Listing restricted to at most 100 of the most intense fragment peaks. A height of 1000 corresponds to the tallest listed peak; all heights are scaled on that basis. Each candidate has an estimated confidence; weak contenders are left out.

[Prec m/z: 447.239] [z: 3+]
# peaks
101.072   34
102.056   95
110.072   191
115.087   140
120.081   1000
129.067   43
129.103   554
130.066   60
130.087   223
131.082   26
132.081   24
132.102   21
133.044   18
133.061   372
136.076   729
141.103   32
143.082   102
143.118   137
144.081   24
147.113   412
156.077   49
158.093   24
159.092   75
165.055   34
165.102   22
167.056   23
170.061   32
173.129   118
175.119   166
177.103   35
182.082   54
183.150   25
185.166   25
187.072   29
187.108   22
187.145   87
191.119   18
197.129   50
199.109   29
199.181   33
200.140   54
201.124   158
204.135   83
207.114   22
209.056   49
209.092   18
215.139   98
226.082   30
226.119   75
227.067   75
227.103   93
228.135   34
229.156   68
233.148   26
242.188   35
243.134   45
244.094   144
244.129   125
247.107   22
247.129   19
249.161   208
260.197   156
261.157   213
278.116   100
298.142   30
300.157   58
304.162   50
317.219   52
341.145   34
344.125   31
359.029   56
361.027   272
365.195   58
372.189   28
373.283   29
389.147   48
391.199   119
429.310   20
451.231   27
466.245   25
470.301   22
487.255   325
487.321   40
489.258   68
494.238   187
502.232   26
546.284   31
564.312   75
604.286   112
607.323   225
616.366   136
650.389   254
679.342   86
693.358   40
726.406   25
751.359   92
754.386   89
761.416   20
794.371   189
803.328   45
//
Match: [Carbamidomethyl]-GIHELFVPENK, moderate
Precursor neutral mass: 1338.695 Da
Ion assignments:
m/z 147.113: y(1) +K
m/z 261.157: y(2) +N
m/z 131.082: y(2)^2+
m/z 487.255: y(4) +PE
m/z 244.129: y(4)^2+
m/z 228.135: b(2) +[Carbamidomethyl]-GI
m/z 365.195: b(3) +H
m/z 494.238: b(4) +E
m/z 607.323: b(5) +L
m/z 304.162: b(5)^2+
m/z 754.386: b(6) +F
m/z 129.103: y(1)-H2O
m/z 130.087: y(1)-NH3
m/z 372.189: y(3)-H2O
m/z 200.140: a(2)
m/z 466.245: a(4)
m/z 341.145: int(PEN)
m/z 102.056: imm E
m/z 110.072: imm H
m/z 120.081: imm F

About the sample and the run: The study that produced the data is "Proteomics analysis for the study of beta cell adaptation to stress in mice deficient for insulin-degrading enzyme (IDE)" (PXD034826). Sample species: Mus musculus. Sample conditions: strain: NOD; material: pancreatic islets. Digest: trypsin. Data were collected on timsTOF. Fragment m/z values are singly charged equivalents where a charge could be assigned, and as recorded otherwise.